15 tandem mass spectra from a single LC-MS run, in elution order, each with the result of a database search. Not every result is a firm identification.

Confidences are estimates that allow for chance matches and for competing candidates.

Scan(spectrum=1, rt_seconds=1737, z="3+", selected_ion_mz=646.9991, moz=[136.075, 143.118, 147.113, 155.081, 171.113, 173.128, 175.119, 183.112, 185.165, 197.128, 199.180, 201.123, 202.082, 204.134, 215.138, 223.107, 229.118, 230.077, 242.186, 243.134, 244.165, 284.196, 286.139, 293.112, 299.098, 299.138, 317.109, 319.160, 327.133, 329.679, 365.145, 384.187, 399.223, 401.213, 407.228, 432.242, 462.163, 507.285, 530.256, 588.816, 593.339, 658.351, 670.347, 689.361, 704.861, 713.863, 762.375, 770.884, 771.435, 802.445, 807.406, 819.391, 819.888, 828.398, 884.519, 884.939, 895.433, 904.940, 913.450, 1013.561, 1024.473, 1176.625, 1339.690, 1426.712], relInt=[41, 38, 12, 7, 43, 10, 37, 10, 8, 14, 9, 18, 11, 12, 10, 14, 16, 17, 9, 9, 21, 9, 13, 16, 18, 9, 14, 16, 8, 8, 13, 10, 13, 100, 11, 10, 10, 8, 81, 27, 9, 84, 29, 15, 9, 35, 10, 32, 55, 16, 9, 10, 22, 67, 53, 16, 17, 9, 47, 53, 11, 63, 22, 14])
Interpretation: LGLEDSFYELLKEPER as its M+1 isotope
Certainty: 99%
Elemental formula: C88H136N20O29
Bond coverage: 10 of 15
Residues whose order the peaks leave open: L1-G2, E4-F7, P14-E15
Fragment assignments: y3 at 401.21, y5 at 658.35, y4 at 530.26, y9 at 1176.63, y6 at 771.44, y8 at 1013.56, y7 at 884.52, b2 at 171.11, imm Y at 136.08, a2 at 143.12, y1 at 175.12, y9(2+) at 588.82, y13-NH3(2+) M+1 at 819.89, internal YE at 293.11, internal LE-CO at 215.14, y3-NH3 at 384.19, y13-NH3(2+) at 819.39, internal LE at 243.13, internal LK at 242.19, b3 at 284.20, y5(2+) at 329.68, y8(2+) at 507.29

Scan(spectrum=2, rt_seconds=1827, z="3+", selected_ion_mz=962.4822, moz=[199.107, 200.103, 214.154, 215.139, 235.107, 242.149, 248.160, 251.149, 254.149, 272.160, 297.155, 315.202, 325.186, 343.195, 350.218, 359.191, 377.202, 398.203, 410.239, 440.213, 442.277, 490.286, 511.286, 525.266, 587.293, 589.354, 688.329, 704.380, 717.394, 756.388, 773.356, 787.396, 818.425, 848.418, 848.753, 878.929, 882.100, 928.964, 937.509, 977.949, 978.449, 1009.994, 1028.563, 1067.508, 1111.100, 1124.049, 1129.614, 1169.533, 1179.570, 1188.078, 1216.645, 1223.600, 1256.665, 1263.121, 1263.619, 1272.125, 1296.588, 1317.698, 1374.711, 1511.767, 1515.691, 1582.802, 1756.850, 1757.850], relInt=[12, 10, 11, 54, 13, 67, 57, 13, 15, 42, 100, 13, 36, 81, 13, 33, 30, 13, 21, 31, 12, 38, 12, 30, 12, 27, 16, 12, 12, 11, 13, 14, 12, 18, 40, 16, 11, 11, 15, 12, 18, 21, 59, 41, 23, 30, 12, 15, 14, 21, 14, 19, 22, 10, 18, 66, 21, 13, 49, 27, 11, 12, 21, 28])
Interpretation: AGITPAQIDYVC(pam)AHGTSTPLNDVIETK
Certainty: 75%
Not ruled out: anything else (prob. 25%)
Fragment assignments: internal PAQ at 297.16, b4 at 343.20, b3 at 242.15, y23(2+) at 1272.13, y9 at 1028.56, y2 at 248.16, internal IT at 215.14, y13 at 1374.71, internal GIT at 272.16, y19(2+) at 1067.51, y4 at 490.29, b4-H2O at 325.19, y3-H2O at 359.19, internal PLND at 440.21, y3 at 377.20, internal PAQID at 525.27, y20(2+) at 1124.05, y5 at 589.35, y14 at 1511.77, internal PAQI at 410.24, y18(2+) at 1009.99, y21(2+) at 1188.08, y22(2+) at 1223.60, y23-NH3(2+) at 1263.62, internal PAQIDY at 688.33, internal GIT-H2O at 254.15, y11 at 1216.65, y21-NH3(2+) at 1179.57, y12 at 1317.70, internal TPAQ at 398.20, a4 at 315.20, b6 at 511.29, y15 at 1582.80, internal TP at 199.11, y7 at 818.43, y10 at 1129.61, y6 at 704.38, a3 at 214.15, y14(2+) at 756.39, y24(3+) at 882.10, internal AQ at 200.10, y23-H2O(2+) at 1263.12

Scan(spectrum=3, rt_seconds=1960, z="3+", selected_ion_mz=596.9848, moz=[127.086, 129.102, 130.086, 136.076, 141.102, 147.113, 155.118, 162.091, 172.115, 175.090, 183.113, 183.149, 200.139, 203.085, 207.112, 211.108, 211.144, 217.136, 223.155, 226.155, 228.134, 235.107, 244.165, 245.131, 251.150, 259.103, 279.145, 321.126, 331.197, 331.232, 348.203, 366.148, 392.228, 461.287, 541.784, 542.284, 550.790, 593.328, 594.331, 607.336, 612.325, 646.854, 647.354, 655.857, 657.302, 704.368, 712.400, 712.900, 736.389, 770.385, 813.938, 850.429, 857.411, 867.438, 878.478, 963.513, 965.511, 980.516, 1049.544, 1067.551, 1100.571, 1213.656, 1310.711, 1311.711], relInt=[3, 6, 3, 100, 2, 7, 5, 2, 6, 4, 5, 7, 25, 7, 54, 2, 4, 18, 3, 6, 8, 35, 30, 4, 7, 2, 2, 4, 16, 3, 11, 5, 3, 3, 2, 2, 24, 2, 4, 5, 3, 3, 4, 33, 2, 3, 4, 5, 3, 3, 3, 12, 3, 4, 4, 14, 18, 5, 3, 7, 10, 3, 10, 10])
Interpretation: YAMLPLHLNEYLSPK
Certainty: 75%
Not ruled out: anything else (prob. 25%)
Fragment assignments: imm Y at 136.08, a2 at 207.11, b2 at 235.11, y11(2+) at 655.86, y2 at 244.17, internal LN-CO at 200.14, y9(2+) at 550.79, internal ML-CO at 217.14, y3 at 331.20, y8 at 963.51, y7 at 850.43, internal PLH at 348.20, y9 at 1100.57, y11 M+1 at 1311.71, y11 at 1310.71, internal LN at 228.13, internal LP-CO at 183.15, y1 at 147.11, internal AM at 203.09, internal LH at 251.15, y1-H2O at 129.10, y2-H2O at 226.16, b3 at 366.15, y12(2+) M+1 at 712.90, y12(2+) at 712.40, y11-H2O(2+) M+1 at 647.35, internal ML at 245.13, internal AM-CO at 175.09, internal LP at 211.14, internal LPLH at 461.29, internal LH-CO at 223.16, y11-H2O(2+) at 646.85, internal PLHLNE at 704.37, y10 at 1213.66, y1-NH3 at 130.09, y6 at 736.39, y9-H2O(2+) M+1 at 542.28, y9-H2O(2+) at 541.78

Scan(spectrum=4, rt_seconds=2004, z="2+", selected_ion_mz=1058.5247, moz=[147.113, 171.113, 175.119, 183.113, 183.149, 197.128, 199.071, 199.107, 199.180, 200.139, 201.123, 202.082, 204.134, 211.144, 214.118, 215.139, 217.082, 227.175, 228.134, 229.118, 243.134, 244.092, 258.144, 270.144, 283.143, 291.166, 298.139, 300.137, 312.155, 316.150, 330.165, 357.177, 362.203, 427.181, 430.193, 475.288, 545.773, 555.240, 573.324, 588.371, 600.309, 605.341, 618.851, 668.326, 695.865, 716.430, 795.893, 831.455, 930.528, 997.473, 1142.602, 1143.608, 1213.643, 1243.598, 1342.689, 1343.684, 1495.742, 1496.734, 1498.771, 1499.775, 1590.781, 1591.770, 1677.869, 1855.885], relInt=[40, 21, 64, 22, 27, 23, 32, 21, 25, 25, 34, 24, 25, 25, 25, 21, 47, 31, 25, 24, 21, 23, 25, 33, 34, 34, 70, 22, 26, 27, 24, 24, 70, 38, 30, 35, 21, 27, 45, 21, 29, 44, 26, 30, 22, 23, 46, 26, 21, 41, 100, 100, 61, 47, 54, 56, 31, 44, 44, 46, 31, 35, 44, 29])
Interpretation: DTVNSTGVEAPDVDQLIASGK
Certainty: 99%
Elemental formula: C88H146N24O36
Bond coverage: 16 of 20
Residues whose order the peaks leave open: D1-T2, S5-T6, G7-V8, P11-D12
Fragment assignments: y11 M+1 at 1143.61, y11 at 1142.60, y4 at 362.20, b3-H2O at 298.14, y12 at 1213.64, y13 M+1 at 1343.68, y13 at 1342.69, b2 at 217.08, y15 M+1 at 1499.78, y15 at 1498.77, y1 at 147.11, internal PDVD at 427.18, y5 at 475.29, y3 at 291.17, b2-H2O at 199.07, b4 at 430.19, internal PDVDQL at 668.33, internal PDVDQ at 555.24, b3 at 316.15, y8 at 831.46, internal PDV at 312.16, internal TGV at 258.14, y2 at 204.13, internal DQL at 357.18, y7 at 716.43, y6 at 588.37, y9 at 930.53

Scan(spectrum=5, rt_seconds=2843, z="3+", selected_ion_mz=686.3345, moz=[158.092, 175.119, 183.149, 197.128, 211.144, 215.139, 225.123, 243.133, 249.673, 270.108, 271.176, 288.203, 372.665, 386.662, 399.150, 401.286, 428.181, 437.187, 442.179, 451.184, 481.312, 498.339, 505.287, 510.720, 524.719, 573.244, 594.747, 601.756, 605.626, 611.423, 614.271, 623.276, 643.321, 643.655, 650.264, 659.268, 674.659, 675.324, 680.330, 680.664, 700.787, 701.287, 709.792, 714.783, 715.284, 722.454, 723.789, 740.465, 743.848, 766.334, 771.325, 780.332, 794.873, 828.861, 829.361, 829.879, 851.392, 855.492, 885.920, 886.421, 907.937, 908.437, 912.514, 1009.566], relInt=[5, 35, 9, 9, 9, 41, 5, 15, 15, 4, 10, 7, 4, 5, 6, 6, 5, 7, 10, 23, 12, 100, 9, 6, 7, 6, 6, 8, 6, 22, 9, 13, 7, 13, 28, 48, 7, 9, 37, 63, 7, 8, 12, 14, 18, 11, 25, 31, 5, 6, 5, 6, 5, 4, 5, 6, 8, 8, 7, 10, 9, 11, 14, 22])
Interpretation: ELLNTYEFPGDEIPIIR and a calcium ion in place of two protons (+37.947 Da), position not fixed by the fragments
Certainty: 90%
Fragment assignments: y4 at 498.34, p-NH3(3+) at 680.66, a2 at 215.14, p-H2O(3+) at 680.33, y1 at 175.12, y6 at 740.47, y5 at 611.42, y9 at 1009.57, b2 at 243.13, y4(2+) at 249.67, y8 at 912.51, y16(3+) M+1 at 643.66, y4-NH3 at 481.31, y6-H2O at 722.45, y15(2+) M+1 at 908.44, y2-NH3 at 271.18, internal IP at 211.14, internal IP-CO at 183.15, y15(2+) at 907.94, y9(2+) at 505.29, y14(2+) at 851.39, y7 at 855.49, y2 at 288.20, y16(3+) at 643.32, y15(3+) at 605.63, y3 at 401.29, internal PGDE at 399.15, y1-NH3 at 158.09, y12(2+) at 743.85, b2-H2O at 225.12, internal PGD at 270.11

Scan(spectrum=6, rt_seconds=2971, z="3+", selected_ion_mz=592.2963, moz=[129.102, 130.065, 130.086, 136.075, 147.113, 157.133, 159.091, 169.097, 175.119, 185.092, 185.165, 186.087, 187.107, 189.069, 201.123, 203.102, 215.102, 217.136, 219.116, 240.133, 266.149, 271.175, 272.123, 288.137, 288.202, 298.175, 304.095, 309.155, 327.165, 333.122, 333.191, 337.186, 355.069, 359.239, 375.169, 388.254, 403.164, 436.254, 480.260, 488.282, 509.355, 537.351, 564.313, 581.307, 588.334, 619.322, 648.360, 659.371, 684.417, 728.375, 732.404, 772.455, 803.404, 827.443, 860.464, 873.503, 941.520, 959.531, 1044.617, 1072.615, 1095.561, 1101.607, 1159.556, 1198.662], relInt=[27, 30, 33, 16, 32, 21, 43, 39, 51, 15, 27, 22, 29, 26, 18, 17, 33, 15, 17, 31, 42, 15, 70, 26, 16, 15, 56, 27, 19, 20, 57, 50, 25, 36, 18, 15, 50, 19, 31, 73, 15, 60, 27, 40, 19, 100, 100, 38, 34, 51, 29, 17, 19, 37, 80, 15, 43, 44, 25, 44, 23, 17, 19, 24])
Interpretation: VDGMVIGGAM(ox)VFTFWK as its M+1 isotope
Certainty: 99%
Elemental formula: C83H124N18O21S2
Bond coverage: 10 of 15
Residues whose order the peaks leave open: V1-D2, V5-I6, G7-M10
Fragment assignments: b3 at 272.12, y2 at 333.19, internal DGM at 304.10, y5 at 728.38, b4 at 403.16, imm W at 159.09, y4 at 581.31, y6 at 827.44, y1-NH3 at 130.09, b2 at 215.10, y1 at 147.11, y3 at 480.26, a2 at 187.11, y1-H2O at 129.10, internal GMV at 288.14, y10-CH4SO at 1095.56, internal GGA at 186.09, internal GGAM(ox) at 333.12, y10 at 1159.56, a4 at 375.17

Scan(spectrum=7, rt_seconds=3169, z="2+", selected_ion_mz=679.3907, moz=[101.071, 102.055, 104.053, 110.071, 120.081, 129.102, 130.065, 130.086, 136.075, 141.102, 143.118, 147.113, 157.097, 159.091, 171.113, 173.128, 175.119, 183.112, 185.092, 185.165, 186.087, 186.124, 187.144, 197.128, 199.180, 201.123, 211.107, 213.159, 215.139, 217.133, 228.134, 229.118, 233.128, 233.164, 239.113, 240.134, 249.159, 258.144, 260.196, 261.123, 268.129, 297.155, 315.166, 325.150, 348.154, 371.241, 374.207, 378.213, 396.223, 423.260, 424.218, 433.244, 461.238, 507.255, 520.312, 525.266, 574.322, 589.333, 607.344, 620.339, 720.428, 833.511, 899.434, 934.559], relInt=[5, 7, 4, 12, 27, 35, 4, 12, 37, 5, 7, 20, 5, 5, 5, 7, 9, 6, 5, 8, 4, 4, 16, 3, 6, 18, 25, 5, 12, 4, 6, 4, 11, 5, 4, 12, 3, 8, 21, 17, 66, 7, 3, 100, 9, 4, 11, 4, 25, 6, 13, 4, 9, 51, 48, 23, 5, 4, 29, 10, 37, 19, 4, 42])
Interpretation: IN(-nh3)GGVTILSPYLK
Certainty: 65%
Not ruled out: anything else (prob. 35%)
Fragment assignments: b4 at 325.15, b3 at 268.13, b6-H2O at 507.26, y4 at 520.31, y8 at 934.56, imm Y at 136.08, y6 at 720.43, y1-H2O at 129.10, y5 at 607.34, a5 at 396.22, b2 at 211.11, b6 at 525.27, y2 at 260.20, y1 at 147.11, y7 at 833.51, internal VT at 201.12, internal PY at 261.12, internal TI-CO at 187.14, b5 at 424.22, a3 at 240.13, internal TI at 215.14, y1-NH3 at 130.09, internal PYL at 374.21, internal PY-CO at 233.13, b7-H2O at 620.34, internal SPY at 348.15, internal LSPY at 461.24, internal GVT at 258.14, internal VT-CO at 173.13, a4 at 297.16, y3 at 423.26, a2 at 183.11, internal SP at 185.09, internal GV at 157.10, y5-H2O at 589.33, internal TI-H2O at 197.13, internal GGVT at 315.17

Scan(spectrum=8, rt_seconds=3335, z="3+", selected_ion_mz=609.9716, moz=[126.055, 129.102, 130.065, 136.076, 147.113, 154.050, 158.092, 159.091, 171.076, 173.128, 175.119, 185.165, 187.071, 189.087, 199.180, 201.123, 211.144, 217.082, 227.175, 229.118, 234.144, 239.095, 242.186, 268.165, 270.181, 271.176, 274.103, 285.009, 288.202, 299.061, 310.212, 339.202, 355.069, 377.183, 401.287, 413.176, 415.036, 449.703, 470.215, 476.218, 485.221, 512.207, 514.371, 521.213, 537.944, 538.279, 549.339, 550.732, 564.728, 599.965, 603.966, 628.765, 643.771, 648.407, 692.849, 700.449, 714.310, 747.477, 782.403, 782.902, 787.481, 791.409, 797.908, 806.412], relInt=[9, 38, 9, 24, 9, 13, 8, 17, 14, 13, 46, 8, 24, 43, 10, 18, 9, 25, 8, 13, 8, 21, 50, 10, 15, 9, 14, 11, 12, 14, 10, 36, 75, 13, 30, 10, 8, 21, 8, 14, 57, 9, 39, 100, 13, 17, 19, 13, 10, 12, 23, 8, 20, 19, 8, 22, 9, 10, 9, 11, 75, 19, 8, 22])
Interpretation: SEGAVLSPFDSWLILR with a calcium ion in place of two protons (+37.947 Da) (unlocalised)
Certainty: 90%
Fragment assignments: y6 at 787.48, y1 at 175.12, a2 at 189.09, y4 at 514.37, y3 at 401.29, b2 at 217.08, p-H2O(3+) at 603.97, y5 at 700.45, y14(2+) at 806.41, y14(3+) M+1 at 538.28, imm W at 159.09, b3 at 274.10, y14(3+) at 537.94, y2 at 288.20, y2-NH3 at 271.18, y11(2+) at 692.85, y1-NH3 at 158.09

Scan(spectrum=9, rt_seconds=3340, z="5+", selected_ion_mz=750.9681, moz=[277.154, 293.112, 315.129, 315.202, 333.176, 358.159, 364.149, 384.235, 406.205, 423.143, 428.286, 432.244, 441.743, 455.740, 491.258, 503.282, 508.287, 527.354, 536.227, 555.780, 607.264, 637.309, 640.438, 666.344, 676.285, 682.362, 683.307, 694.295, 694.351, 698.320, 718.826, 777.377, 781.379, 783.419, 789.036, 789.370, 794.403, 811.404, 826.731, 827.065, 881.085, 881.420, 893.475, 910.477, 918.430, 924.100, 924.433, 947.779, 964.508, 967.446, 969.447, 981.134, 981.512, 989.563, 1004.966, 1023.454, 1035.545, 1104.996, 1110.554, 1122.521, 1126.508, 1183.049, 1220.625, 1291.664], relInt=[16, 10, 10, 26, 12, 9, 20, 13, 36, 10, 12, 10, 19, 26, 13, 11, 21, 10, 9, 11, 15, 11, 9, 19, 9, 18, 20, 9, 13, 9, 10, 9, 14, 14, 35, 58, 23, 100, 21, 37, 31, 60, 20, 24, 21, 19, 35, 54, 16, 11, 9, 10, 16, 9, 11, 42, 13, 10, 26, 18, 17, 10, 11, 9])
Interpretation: unidentified

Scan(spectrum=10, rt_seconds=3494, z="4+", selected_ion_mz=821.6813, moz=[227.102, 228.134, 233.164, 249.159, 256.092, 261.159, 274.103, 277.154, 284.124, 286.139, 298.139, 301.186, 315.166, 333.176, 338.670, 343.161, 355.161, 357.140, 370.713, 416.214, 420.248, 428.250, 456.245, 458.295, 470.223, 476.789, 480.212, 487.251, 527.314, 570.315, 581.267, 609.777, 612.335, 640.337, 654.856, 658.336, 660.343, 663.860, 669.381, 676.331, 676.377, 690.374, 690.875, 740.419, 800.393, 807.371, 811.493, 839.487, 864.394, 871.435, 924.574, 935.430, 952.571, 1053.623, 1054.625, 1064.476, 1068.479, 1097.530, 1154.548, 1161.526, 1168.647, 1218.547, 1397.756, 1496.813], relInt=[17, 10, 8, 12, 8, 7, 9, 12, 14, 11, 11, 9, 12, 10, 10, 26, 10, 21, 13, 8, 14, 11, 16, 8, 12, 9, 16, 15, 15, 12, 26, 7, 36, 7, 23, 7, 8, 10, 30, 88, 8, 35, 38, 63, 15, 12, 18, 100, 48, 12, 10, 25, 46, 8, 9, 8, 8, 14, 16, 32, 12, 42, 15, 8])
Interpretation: RWNLVAVITDGTAVLGLGDIGPEAGMPVM(ox)EGK as its M+1 isotope
Certainty: 99%
Elemental formula: C144H236N38O45S2
Bond coverage: 19 of 31
Residues whose order the peaks leave open: R1-L4, G11-T12, L15-I20, P27-V28, E30-K32
Fragment assignments: b7 at 839.49, y6 at 676.33, b6 at 740.42, y8 at 864.39, b8 at 952.57, y12 at 1218.55, b13-H2O(2+) M+1 at 690.88, y6-CH4SO at 612.34, b13-H2O(2+) at 690.37, y11 at 1161.53, b5 at 669.38, y11(2+) at 581.27, internal GLGD at 343.16, y9 at 935.43, b12-H2O(2+) at 654.86, a7 at 811.49, internal PE at 227.10, y4 at 480.21, y12-CH4SO at 1154.55, y8-CH4SO at 800.39, b9(2+) at 527.31, b13 at 1397.76, b7(2+) at 420.25, internal GPE at 284.12, y11-CH4SO at 1097.53, b6(2+) at 370.71, y7 at 807.37, y3-H2O at 315.17, y9-CH4SO at 871.44, b4 at 570.32, b10 at 1168.65, internal PEA at 298.14, internal LGD at 286.14, internal NL at 228.13, internal GPEA at 355.16, y3 at 333.18, b12(2+) at 663.86, a8 at 924.57, y6(2+) at 338.67, b8(2+) at 476.79, b9 M+1 at 1054.63, internal TDG at 274.10, y4-CH4SO at 416.21, b14 at 1496.81, internal TDG-H2O at 256.09, b9 at 1053.62, y10 at 1064.48, y12(2+) at 609.78

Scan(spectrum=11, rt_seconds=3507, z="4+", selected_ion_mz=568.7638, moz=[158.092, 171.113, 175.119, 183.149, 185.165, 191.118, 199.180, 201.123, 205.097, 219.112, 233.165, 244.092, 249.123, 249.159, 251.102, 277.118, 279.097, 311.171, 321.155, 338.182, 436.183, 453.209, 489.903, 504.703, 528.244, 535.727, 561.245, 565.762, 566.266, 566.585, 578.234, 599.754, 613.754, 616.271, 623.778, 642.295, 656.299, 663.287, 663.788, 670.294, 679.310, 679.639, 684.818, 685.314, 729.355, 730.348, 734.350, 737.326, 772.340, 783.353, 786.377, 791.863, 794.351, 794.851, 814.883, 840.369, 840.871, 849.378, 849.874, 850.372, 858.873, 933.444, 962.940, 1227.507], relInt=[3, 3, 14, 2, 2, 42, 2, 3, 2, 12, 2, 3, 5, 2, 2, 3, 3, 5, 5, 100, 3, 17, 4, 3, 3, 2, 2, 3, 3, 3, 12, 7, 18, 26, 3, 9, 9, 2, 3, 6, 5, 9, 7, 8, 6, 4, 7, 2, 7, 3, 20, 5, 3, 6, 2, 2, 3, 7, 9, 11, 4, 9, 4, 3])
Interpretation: none found

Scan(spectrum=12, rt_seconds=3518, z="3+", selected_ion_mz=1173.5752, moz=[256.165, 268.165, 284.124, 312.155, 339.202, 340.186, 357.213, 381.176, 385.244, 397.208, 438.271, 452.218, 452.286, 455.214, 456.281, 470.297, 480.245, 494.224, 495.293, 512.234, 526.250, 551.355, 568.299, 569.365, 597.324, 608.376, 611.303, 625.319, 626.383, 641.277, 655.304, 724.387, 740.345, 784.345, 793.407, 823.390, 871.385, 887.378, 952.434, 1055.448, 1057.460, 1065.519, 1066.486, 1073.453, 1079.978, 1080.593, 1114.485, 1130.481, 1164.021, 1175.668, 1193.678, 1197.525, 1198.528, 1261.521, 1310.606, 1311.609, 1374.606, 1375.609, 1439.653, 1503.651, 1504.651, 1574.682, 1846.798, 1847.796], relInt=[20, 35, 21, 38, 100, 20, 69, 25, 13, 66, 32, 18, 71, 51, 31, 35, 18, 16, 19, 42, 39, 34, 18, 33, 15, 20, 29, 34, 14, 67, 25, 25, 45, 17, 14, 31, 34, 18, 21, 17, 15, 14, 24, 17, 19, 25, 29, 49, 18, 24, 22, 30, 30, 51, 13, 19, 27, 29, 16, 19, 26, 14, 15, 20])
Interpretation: AIATIVGPELDIPAPDVGTN(deam)AEIMAWMVDEYSK as its M+1 isotope
Certainty: 80%
Not ruled out: AIATIVGPELDIPAPDVGTNAEIMAWMVDEYSK as its M+2 isotope (prob. 10%)
Fragment assignments, assuming the first: b4-H2O at 339.20, b5-H2O at 452.29, b4 at 357.21, y5 at 641.28, y3 at 397.21, internal PELD at 455.21, y6 at 740.35, y4 at 526.25, internal PDV at 312.16, b5 at 470.30, b6-H2O at 551.36, y7 at 871.39, b6 at 569.37, b11 at 1080.59, internal PAPD at 381.18, b12-H2O at 1175.67, b12 at 1193.68, internal GPE at 284.12, b3 at 256.17, b7-H2O at 608.38, internal PEL at 340.19, internal PAPDV at 480.25, internal PELDI at 568.30, y8 at 1057.46, b7 at 626.38, internal ATIV at 385.24

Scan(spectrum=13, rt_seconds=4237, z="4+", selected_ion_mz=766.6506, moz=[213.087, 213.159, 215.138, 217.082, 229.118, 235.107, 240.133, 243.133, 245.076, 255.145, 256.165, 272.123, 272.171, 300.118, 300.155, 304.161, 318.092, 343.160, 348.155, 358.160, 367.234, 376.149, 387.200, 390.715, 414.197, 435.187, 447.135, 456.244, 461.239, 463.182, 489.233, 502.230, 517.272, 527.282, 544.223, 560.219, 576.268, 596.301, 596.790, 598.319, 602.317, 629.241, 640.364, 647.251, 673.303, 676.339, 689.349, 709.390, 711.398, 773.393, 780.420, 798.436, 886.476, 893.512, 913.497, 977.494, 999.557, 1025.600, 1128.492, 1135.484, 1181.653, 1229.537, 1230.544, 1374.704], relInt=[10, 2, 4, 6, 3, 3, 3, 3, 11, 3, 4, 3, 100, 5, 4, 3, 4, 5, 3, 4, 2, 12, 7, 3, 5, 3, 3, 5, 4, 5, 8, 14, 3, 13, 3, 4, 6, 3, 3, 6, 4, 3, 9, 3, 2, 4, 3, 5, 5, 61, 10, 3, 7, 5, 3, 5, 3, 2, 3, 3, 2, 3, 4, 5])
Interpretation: IAASEAIASLVSDEELSPDYIIPAAFDPR as its M+3 isotope
Certainty: 90%
Elemental formula: C137H214N32O47
Bond coverage: 8 of 28
Residues whose order the peaks leave open: I1-A3, S4-S17, P18-Y20, A24-F26, P28-R29
Fragment assignments: y2 at 272.17, y7 at 773.39, internal PAAFD at 502.23, internal PDY at 376.15, internal DE at 245.08, internal PD at 213.09, internal PDYI at 489.23, y8 at 886.48, y3 at 387.20, internal SE at 217.08, b8-H2O at 709.39, y12 at 1374.70, internal SPD at 300.12, internal SPDY at 463.18, internal PDYII at 602.32, b3 at 256.17, y6 at 676.34, internal EL-CO at 215.14, internal PAA at 240.13, y2-NH3 at 255.15, internal EL at 243.13, y9 at 999.56, internal LV at 213.16

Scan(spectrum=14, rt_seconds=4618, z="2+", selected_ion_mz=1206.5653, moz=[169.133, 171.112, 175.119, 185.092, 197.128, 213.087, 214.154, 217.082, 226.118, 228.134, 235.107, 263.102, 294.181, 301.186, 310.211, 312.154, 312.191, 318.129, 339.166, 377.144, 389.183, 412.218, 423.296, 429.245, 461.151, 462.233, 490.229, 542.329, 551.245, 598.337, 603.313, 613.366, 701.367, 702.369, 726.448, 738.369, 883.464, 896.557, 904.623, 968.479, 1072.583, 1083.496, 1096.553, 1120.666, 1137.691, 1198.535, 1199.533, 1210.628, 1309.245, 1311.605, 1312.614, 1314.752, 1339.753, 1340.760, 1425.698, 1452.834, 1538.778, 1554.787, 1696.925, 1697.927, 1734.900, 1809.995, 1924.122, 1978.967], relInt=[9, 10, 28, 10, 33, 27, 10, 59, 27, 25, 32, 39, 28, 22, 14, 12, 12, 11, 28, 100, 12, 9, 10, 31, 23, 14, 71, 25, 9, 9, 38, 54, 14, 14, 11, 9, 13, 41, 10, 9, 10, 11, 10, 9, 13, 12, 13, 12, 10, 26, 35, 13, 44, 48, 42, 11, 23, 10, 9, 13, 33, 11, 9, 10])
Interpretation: SETDEDPVLLLDDVMSELDFK as its M+2 isotope
Certainty: 75%
Not ruled out: anything else (prob. 25%)
Fragment assignments: b2 at 217.08, y11 M+1 at 1312.61, y2 at 294.18, y11 at 1311.61, y10 M+1 at 1199.53, y10 at 1198.54, y9 at 1083.50, b3 at 318.13, y8 at 968.48, y6 at 738.37

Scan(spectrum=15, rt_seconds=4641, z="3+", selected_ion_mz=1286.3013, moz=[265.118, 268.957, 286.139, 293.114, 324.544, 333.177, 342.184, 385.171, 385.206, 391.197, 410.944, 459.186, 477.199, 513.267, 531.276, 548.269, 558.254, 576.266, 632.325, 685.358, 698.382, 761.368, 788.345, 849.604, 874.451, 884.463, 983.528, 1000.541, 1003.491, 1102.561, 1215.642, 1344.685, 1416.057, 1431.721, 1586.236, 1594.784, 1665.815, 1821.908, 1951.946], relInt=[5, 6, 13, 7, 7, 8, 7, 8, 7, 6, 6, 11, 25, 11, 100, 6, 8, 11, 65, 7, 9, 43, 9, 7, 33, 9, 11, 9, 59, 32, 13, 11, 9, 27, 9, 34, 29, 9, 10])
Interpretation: EYTTVTEVSGPLMIVEGVEGVAYSEIVEIETPTGEK as its M+1 isotope
Certainty: 90%
Elemental formula: C170H271N37O62S
Bond coverage: 14 of 35
Residues whose order the peaks leave open: E1-Y2, T3-E19, G20-V21, P32-T33, G34-K36
Fragment assignments: y5 at 531.28, y6 at 632.33, y9 at 1003.49, y7 at 761.37, y14 at 1594.78, y8 at 874.45, y10 at 1102.56, y15 at 1665.82, y13 at 1431.72, b4-H2O at 477.20, y11 at 1215.64, internal VEG at 286.14, y5-H2O at 513.27, y12 at 1344.69, b5-H2O at 576.27, y17 at 1821.91, y3 at 333.18, internal PTGE at 385.17, internal VEGV at 385.21, internal PLM at 342.18, b2 at 293.11, internal GVAY at 391.20, a2 at 265.12

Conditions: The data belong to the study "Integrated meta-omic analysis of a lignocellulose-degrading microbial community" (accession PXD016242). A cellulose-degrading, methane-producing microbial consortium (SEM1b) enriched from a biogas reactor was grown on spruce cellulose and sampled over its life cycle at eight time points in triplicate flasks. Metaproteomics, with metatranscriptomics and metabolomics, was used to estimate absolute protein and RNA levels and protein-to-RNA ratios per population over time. Recorded for this sample: organism: SEM1b microbial consortium (Ruminiclostridium thermocellum, Coprothermobacter proteolyticus, Methanothermobacter thermautotrophicus and others); material: cells from culture; medium: spruce cellulose medium; time: 18 h. Protease used: trypsin. Fragment spectra were generated by HCD and measured on Q Exactive.